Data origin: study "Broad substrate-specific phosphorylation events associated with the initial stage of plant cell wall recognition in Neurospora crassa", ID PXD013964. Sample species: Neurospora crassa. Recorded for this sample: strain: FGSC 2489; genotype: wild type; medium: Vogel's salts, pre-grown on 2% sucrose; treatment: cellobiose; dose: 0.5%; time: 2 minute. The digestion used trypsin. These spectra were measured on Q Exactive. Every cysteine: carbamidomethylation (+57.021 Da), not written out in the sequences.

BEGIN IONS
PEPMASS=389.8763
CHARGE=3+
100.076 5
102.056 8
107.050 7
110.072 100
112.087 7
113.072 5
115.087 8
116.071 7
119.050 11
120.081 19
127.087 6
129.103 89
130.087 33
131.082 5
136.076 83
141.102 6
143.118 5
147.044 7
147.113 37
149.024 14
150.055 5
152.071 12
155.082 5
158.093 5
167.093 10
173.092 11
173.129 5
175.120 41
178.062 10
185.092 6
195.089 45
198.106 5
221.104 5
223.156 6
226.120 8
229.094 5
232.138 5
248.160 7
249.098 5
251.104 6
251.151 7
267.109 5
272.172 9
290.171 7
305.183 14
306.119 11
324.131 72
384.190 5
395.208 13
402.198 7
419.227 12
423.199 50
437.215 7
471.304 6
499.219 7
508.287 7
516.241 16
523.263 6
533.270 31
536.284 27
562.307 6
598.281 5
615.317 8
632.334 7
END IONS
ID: GHEVLVNNGTK 0.99
Elemental formula: C49H82N16O17 | Monoisotopic mass: 1166.6044 Da | Precursor mass error: +2.3 ppm | Share of listed intensity explained: 62% | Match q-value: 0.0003 | Source protein: Hsp70 nucleotide exchange factor fes-1 (fes-1, Q9C239) | Location: 213-223 | Protein's organism: Neurospora crassa | Measured neutral mass: 1166.607 Da | Order not shown by the fragments: G1-H2
Peak annotations: 147.11 [y1] | 248.16 [y2] | 305.18 [y3] | 419.23 [y4] | 533.27 [y5] | 632.33 [y6] | 195.09 [b2] | 324.13 [b3] | 423.20 [b4] | 536.28 [b5] | 129.10 [y1-H2O] | 130.09 [y1-NH3] | 116.07 [y2-NH3^2] | 402.20 [y4-NH3] | 516.24 [y5-NH3] | 615.32 [y6-NH3] | 306.12 [b3-H2O] | 167.09 [a2] | 395.21 [a4] | 508.29 [a5] | 229.09 [int(NN)] | 249.10 [int(HE-H2O)] | 267.11 [int(HE)] | 102.06 [Imm-E] | 110.07 [Imm-H]